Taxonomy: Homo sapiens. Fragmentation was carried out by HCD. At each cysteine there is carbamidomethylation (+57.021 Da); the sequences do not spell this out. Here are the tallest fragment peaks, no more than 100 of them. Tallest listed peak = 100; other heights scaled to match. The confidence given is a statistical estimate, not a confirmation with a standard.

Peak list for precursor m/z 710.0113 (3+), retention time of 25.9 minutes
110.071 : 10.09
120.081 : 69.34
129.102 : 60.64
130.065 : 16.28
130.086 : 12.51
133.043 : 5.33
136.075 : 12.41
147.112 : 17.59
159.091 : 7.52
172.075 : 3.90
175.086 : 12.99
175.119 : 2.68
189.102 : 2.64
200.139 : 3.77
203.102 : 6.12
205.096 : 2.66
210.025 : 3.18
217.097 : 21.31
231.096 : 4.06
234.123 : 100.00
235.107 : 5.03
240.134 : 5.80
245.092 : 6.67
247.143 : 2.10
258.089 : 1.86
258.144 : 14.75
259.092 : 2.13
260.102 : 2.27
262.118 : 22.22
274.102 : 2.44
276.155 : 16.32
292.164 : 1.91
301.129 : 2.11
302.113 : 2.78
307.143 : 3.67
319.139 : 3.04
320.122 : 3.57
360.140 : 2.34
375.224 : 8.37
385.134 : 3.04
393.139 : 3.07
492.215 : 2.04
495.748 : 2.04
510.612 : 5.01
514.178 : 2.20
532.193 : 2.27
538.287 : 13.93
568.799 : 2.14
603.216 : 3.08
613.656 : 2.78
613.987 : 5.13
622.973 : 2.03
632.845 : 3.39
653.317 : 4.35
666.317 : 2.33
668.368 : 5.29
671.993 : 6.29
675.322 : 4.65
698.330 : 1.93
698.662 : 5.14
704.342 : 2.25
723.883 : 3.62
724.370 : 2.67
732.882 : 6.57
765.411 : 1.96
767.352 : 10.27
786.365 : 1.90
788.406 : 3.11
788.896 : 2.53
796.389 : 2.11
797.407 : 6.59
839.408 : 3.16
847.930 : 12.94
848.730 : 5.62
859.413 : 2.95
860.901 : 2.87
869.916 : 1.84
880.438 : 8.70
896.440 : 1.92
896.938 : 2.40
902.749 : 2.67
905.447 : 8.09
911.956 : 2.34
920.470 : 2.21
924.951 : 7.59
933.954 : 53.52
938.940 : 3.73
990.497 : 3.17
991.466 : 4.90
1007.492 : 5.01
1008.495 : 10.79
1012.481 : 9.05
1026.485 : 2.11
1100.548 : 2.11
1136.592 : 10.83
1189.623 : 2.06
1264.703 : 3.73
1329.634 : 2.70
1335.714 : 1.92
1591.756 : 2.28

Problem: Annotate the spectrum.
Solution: 147.112 y1, 276.155 y2, 375.224 y3, 538.287 y4, 653.317 y5, 767.352 y6, 880.438 y7, 1008.495 y8, 1136.592 y9, 568.799 y9^2+, 632.845 y10^2+, 1335.714 y11, 668.368 y11^2+, 732.882 y12^2+, 797.407 y13^2+, 847.930 y14^2+, 905.447 y15^2+, 933.954 y16^2+, 622.973 y16^3+, 1007.492 y17^2+, 671.993 y17^3+, 262.118 b2, 319.139 b3, 991.466 b17^2+, 129.102 y1-18, 130.086 y1-17, 258.144 y2-18, 990.497 y8-18, 495.748 y8-18^2+, 723.883 y12-18^2+, 724.370 y12-17^2+, 788.406 y13-18^2+, 788.896 y13-17^2+, 839.408 y14-17^2+, 896.440 y15-18^2+, 896.938 y15-17^2+, 924.951 y16-18^2+, 245.092 b2-17, 301.129 b3-18, 302.113 b3-17, 234.123 a2, 704.342 p-17^3+, 200.139 internal AK, 203.102 internal TE-28, 205.096 internal FG, 231.096 internal TE, 259.092 internal EE, 274.102 internal GDT, 320.122 internal FGD, 360.140 internal TEE, 393.139 internal NDY, 120.081 immonium F, 136.075 immonium Y

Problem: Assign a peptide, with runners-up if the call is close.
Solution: NFGDTEEAKKQINDYVEK (confident)